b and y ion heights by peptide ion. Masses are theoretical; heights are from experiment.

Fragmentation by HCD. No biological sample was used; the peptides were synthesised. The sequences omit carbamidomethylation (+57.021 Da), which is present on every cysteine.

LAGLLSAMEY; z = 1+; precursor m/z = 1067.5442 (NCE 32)
m=185.128 i=1503 b2 / m=242.150 i=9936 b3 / m=311.124 i=1273 y2 / m=355.234 i=9999 b4 / m=442.164 i=823 y3 /
m=468.318 i=1192 b5 / m=600.233 i=364 y5 / m=626.387 i=1473 b7 / m=713.317 i=260 y6 / m=757.428 i=881 b8 /
m=886.470 i=564 b9

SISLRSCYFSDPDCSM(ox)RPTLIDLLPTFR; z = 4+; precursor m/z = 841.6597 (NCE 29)
m=175.119 i=674 y1 / m=201.123 i=2451 b2 / m=260.648 i=1610 y4^2 / m=288.155 i=370 b3 / m=317.190 i=287 y5^2 /
m=322.187 i=273 y2 / m=423.235 i=309 y3 / m=484.237 i=472 b8^2 / m=520.288 i=9999 y4 / m=557.341 i=572 b5 /
m=557.771 i=619 b9^2 / m=601.287 i=338 b10^2 / m=633.372 i=1957 y5 / m=644.373 i=245 b6 / m=658.801 i=797 b11^2 /
m=683.348 i=6923 y17^3 / m=721.691 i=367 y18^3 / m=746.456 i=1816 y6 / m=794.948 i=266 y13^2 / m=804.403 i=1505 b7 /
m=838.464 i=1152 y14^2 / m=861.483 i=2546 y7 / m=918.479 i=1765 y15^2 / m=967.467 i=3137 b8 / m=974.567 i=704 y8 /
m=975.992 i=1412 y16^2 / m=1024.519 i=9813 y17^2 / m=1055.172 i=3027 y26^3 / m=1082.032 i=1232 y18^2 / m=1114.535 i=1095 b9 /
m=1125.548 i=2407 y19^2 / m=1138.990 i=372 b19^2 / m=1195.532 i=862 b20^2 / m=1199.083 i=470 y20^2 / m=1201.567 i=801 b10 /
m=1309.588 i=1608 b22^2 / m=1316.594 i=4128 b11 / m=1366.130 i=1022 b23^2

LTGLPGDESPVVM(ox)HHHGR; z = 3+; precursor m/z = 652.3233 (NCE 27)
m=175.119 i=406 y1 / m=215.139 i=961 b2 / m=232.140 i=187 y2 / m=272.160 i=1921 b3 / m=369.199 i=285 y3 /
m=385.245 i=1005 b4 / m=506.258 i=243 y4 / m=543.275 i=312 y9^2 / m=586.791 i=253 y10^2 / m=643.317 i=610 y5 /
m=651.312 i=414 y11^2 / m=708.826 i=179 y12^2 / m=737.336 i=489 y13^2 / m=785.863 i=9999 y14^2 / m=790.353 i=379 y6 /
m=842.405 i=136 y15^2 / m=870.420 i=141 b9 / m=870.915 i=1470 y16^2 / m=889.421 i=181 y7 / m=921.439 i=214 y17^2 /
m=1085.542 i=356 y9

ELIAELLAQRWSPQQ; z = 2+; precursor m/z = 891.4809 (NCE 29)
m=147.076 i=576 y1 / m=243.134 i=2298 b2 / m=275.135 i=634 y2 / m=356.218 i=1229 b3 / m=372.188 i=9999 y3 /
m=427.255 i=1121 b4 / m=459.220 i=1865 y4 / m=556.298 i=1804 b5 / m=557.294 i=223 y9^2 / m=569.335 i=107 b10^2 /
m=645.299 i=264 y5 / m=669.382 i=1733 b6 / m=705.891 i=101 b12^2 / m=782.466 i=534 b7 / m=801.400 i=1638 y6 /
m=818.446 i=76 b14^2 / m=853.503 i=276 b8 / m=929.459 i=2289 y7 / m=981.562 i=57 b9 / m=1000.496 i=4326 y8 /
m=1113.580 i=2859 y9 / m=1137.663 i=1396 b10 / m=1226.664 i=1570 y10 / m=1323.742 i=1583 b11 / m=1355.707 i=1137 y11 /
m=1410.774 i=7563 b12 / m=1426.744 i=1301 y12 / m=1539.828 i=179 y13 / m=1635.885 i=356 b14

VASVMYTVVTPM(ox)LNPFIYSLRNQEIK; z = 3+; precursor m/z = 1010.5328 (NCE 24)
m=147.113 i=379 y1 / m=171.113 i=568 b2 / m=258.145 i=591 b3 / m=357.213 i=578 b4 / m=488.254 i=1128 b5 /
m=651.317 i=898 b6 / m=752.365 i=995 b7 / m=851.433 i=1129 b8 / m=950.502 i=937 b9 / m=990.025 i=9467 y16^2 /
m=1040.548 i=7265 y17^2 / m=1051.549 i=1459 b10 / m=1090.083 i=9999 y18^2 / m=1139.617 i=3618 y19^2 / m=1190.141 i=5375 y20^2 /
m=1271.672 i=3955 y21^2 / m=1337.193 i=2239 y22^2